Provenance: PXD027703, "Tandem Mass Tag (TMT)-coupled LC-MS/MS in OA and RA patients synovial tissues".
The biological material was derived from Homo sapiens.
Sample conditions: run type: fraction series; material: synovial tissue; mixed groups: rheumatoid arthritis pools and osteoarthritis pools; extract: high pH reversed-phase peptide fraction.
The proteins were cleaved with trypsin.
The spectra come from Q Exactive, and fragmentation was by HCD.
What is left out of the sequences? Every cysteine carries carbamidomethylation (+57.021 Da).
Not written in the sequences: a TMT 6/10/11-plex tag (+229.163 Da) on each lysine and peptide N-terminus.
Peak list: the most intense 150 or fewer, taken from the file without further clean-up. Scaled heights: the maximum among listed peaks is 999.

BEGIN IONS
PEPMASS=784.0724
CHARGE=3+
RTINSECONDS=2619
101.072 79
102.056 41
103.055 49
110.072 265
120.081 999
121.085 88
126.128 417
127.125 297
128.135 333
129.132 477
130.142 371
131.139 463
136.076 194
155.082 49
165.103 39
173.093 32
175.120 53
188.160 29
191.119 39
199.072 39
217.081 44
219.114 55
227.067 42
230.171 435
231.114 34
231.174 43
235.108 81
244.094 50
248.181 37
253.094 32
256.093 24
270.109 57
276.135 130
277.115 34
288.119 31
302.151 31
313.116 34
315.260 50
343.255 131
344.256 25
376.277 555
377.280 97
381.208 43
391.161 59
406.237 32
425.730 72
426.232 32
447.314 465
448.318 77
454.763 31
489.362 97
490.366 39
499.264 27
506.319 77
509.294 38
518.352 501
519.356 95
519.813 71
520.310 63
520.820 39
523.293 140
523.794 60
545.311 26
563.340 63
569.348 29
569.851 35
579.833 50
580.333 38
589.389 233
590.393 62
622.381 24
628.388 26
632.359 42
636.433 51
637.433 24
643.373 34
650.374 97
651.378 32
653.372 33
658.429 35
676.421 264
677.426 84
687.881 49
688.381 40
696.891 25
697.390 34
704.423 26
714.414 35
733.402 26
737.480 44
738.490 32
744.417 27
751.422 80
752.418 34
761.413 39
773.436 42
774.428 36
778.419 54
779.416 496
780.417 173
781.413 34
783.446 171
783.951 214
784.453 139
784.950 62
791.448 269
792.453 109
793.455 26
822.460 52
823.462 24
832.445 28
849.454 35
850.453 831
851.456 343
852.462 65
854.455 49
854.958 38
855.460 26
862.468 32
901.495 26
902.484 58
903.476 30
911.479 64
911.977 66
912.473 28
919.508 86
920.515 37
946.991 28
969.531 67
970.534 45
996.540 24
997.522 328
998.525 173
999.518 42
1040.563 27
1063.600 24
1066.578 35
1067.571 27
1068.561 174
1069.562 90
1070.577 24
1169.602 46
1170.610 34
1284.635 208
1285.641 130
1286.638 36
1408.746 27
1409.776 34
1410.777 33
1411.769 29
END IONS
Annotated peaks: y1 +K = 376.277, y2 +A = 447.314, y3 +A = 518.352, y4 +A = 589.389, y5 +S = 676.421, y6 +D = 791.448, y7 +Q = 919.508, y8 +F = 1066.578, b1 +L = 343.255, b2 +Y = 506.319, b3 +G = 563.340, b4 +S = 650.374, b5 +E = 779.416, b6 +A = 850.453, b7 +F = 997.522, b8 +A = 1068.561, b9 +T = 1169.602, b10 +D = 1284.635, y6-H2O = 773.436, y6-NH3 = 774.428, y7-H2O = 901.495, y7-NH3 = 902.484, b4-H2O = 632.359, b5-H2O = 761.413, b6-H2O = 832.445, a1 = 315.260, a4 = 622.381, a5 = 751.422, a6 = 822.460, a7 = 969.531, a8 = 1040.563, internal-AT-H2O = 155.082, internal-AT = 173.093, internal-AF-CO = 191.119, internal-SE-H2O = 199.072, internal-SE = 217.081, internal-AF = 219.114, internal-QD = 244.094, internal-SEA-H2O = 270.109, internal-FQ = 276.135, internal-SEA = 288.119, internal-DFQ = 391.161, Q immonium = 101.072, E immonium = 102.056, F immonium = 120.081, Y immonium = 136.076, whole tag = 230.171, reporter ion = 126.128, reporter ion = 127.125, reporter ion = 128.135, reporter ion = 129.132, reporter ion = 130.142, reporter ion = 131.139, F immonium isotope = 121.085, whole tag isotope = 231.174, b1 isotope = 344.256, y1 isotope = 377.280, y2 isotope = 448.318, y3 isotope = 519.356, y4 isotope = 590.393, b4 isotope = 651.378, y5 isotope = 677.426, a5 isotope = 752.418, b5 isotope = 780.417, y6 isotope = 792.453, y6 2nd isotope = 793.455, a6 isotope = 823.462, b6 isotope = 851.456, b6 2nd isotope = 852.462, y7 isotope = 920.515, a7 isotope = 970.534, b7 isotope = 998.525, b8 isotope = 1069.562, b9 isotope = 1170.610, b10 isotope = 1285.641, b10 2nd isotope = 1286.638
Ranking:
  LYGSEAFATDFQDSAAAK | very strong
Molecular formula: C100[13C]8H162N22[15N]2O34
Theoretical neutral mass: 2349.1894 Da
Share of listed intensity explained: 77%
Cleavages seen: 17 of 17
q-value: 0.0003
Organism: Homo sapiens
Measured neutral mass: 2349.195 Da